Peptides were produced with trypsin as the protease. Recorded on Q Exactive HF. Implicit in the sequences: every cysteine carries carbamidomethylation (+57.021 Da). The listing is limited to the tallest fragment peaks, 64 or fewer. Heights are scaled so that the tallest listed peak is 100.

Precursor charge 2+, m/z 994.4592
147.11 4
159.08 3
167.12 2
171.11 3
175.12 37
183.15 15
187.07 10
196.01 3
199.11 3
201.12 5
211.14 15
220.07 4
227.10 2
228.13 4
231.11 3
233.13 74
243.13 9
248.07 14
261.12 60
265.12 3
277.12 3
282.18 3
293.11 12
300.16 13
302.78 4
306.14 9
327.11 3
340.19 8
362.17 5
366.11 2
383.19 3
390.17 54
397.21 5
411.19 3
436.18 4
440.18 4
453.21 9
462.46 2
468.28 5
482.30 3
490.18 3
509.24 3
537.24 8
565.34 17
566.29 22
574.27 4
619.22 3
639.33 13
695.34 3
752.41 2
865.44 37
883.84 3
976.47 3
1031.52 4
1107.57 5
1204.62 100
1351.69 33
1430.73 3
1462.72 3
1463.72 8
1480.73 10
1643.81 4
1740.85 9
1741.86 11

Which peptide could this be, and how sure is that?
SCPYEFPIEGIEIYDR
How sure: firm

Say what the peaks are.
175.12: y1
453.21: y3
566.29: y4
695.34: y5
865.44: y7
1107.57: y9
1204.62: y10
1351.69: y11
1480.73: y12
1643.81: y13
1740.85: y14
248.07: b2
436.18: y3-NH3
976.47: y8-H2O
1462.72: y12-H2O
327.11: b3-H2O
490.18: b4-H2O
619.22: b5-H2O
220.07: a2
159.08: int(EG-CO)
171.11: int(GI)
183.15: int(PI-CO)
187.07: int(EG)
211.14: int(PI)
233.13: int(PY-CO)
243.13: int(IE)
261.12: int(PY)
265.12: int(YE-CO)
277.12: int(EF)
293.11: int(YE)
300.16: int(IEG)
340.19: int(PIE)
390.17: int(PYE)
397.21: int(PIEG)
440.18: int(YEF)
537.24: int(PYEF)
639.33: int(PIEGIE)
1741.86: y14 M+1

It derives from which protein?
DNA-directed RNA polymerase III subunit RPC10 (RPC11, Q04307), residues 28 to 43.

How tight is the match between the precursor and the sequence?
Error in ppm: +0.3 (calculated m/z 994.4589).